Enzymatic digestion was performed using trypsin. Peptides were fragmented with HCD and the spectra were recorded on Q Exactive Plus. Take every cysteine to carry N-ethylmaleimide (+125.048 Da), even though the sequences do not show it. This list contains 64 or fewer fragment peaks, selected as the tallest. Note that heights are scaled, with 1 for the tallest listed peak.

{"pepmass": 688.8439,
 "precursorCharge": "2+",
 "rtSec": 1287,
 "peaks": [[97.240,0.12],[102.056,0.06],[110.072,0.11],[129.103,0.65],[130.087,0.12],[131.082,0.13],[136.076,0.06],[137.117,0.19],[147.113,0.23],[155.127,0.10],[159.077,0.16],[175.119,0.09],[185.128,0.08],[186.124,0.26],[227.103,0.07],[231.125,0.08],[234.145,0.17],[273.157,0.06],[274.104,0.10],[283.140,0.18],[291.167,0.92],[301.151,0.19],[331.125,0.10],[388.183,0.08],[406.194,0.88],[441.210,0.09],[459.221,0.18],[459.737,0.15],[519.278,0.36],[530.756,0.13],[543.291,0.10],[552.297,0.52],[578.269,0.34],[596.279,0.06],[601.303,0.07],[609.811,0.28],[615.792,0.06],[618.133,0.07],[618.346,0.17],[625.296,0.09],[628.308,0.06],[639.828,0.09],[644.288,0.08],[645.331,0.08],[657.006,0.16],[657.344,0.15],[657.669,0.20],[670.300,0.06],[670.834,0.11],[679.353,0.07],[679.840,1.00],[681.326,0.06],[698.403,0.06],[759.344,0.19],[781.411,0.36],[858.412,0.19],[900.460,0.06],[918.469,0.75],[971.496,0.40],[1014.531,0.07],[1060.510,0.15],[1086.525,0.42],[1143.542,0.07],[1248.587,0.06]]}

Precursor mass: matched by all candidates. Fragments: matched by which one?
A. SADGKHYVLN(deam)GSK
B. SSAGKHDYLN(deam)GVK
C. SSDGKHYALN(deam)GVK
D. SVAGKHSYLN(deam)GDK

A fits best. Count the b and y ions that match: 23 for A, 3 for B, 3 for C and 3 for D.

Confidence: 0.99
Explained peaks:
- 679.840: precursor-H2O++
- 291.167: y3
- 406.194: y4
- 918.469: y8
- 129.103: y1-H2O
- 552.297: y10++
- 1086.525: b10
- 971.496: b9
- 519.278: y5
- 781.411: y7
- 578.269: b6-H2O
- 609.811: y11++
- 186.124: internal GK
- 147.113: y1
- 858.412: b8
- 301.151: internal DGK
- 759.344: b7
- 459.221: b5
- 234.145: y2
- 618.346: y6
- 159.077: b2
- 459.737: y8++
- 131.082: a2
- 130.087: y1-NH3
- 110.072: Imm-H
- 274.104: b3
- 543.291: y10-H2O++
- 331.125: b4
- 441.210: b5-H2O
- 388.183: y4-H2O
- 645.331: y12++
- 1143.542: b11
- 601.303: y11-NH3++
- 136.076: Imm-Y
- 273.157: y3-H2O
- 615.792: b12++
- 900.460: y8-H2O
- 596.279: b6